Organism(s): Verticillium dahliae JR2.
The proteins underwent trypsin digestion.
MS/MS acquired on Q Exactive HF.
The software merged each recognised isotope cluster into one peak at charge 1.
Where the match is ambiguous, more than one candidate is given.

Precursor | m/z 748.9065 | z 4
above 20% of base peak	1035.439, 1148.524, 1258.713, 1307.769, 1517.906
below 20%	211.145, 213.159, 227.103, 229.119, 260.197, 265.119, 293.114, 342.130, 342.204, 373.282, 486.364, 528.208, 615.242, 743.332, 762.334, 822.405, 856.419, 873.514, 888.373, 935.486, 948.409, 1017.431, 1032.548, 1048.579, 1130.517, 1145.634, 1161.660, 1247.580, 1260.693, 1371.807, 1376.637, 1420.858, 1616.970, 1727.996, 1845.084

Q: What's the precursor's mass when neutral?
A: Computed: 2991.597 Da. Method: (m/z − 1.00728) × 4.

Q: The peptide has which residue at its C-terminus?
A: The residue is lysine (K).

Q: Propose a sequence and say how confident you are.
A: YEKPEDWSIVEVPLPELRPNDILIK, 99%

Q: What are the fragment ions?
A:
- y2, 260.20
- y3, 373.28
- y4, 486.36
- y11, 1307.77
- y12, 1420.86
- y13, 1517.91
- y14, 1616.97
- y15++, 873.51
- y16, 1845.08
- b2, 293.11
- b6, 762.33
- b7, 948.41
- b8, 1035.44
- b9, 1148.52
- b10, 1247.58
- b11, 1376.64
- y15-H2O, 1728.00
- b8-H2O, 1017.43
- b9-H2O, 1130.52
- a2, 265.12
- internal-PL, 211.15
- internal-IV, 213.16
- internal-PE, 227.10
- internal-VE, 229.12
- internal-PED, 342.13
- internal-IVE, 342.20
- internal-PEDW, 528.21
- internal-PEDWS, 615.24

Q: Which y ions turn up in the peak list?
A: y2, y3, y4, y11, y12, y13, y14, y15 and y16.

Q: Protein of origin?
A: Enoyl reductase (ER) domain-containing protein (BJF96_g212, A0A2J8F1L9), residues 13 to 37.

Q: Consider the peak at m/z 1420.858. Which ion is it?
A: m/z 1420.858: y12, the last 12 residues (LPELRPNDILIK), charge 1+.